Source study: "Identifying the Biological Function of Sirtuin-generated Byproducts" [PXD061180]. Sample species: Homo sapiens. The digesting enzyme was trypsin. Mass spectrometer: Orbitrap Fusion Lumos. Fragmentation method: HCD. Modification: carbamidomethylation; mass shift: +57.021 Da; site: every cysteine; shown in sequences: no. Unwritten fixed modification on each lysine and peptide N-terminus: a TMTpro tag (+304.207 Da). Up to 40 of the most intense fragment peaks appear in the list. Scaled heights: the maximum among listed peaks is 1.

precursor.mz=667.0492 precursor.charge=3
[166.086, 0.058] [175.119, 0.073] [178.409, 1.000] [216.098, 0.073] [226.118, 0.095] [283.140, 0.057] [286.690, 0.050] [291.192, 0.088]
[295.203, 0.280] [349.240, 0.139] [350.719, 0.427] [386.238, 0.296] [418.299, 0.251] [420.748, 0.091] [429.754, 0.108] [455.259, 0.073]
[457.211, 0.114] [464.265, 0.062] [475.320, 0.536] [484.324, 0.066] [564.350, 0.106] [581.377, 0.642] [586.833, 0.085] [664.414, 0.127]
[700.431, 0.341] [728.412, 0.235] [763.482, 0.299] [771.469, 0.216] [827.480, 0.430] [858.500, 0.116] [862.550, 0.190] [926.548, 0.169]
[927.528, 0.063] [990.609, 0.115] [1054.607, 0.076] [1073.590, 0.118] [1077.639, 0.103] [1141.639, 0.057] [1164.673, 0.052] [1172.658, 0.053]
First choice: LGPQASSQVVM(ox)PPLVR
Match confidence: confident, 99%
Competing matches: none
PTMs: oxidation on M11; Calculated mass: 1998.1257 Da; Precursor mass error: +0.0 ppm; Cleavages seen: 12 of 15; Species: Homo sapiens
Marked peaks:
m/z 175.119: y1
m/z 216.098: internal SQ
m/z 226.118: internal PQ
m/z 283.140: internal GPQ
m/z 291.192: y5²⁺
m/z 418.299: b1
m/z 475.320: b2
m/z 484.324: y4
m/z 564.350: y5-NH3
m/z 581.377: y5
m/z 664.414: y6-CH4SO
m/z 700.431: b4
m/z 728.412: y6
m/z 763.482: y7-CH4SO
m/z 771.469: b5
m/z 827.480: y7
m/z 858.500: b6
m/z 862.550: y8-CH4SO
m/z 926.548: y8
m/z 927.528: b7-H2O
m/z 990.609: y9-CH4SO
m/z 1054.607: y9
m/z 1073.590: b8
m/z 1077.639: y10-CH4SO
m/z 1141.639: y10
m/z 1164.673: y11-CH4SO
m/z 1172.658: b9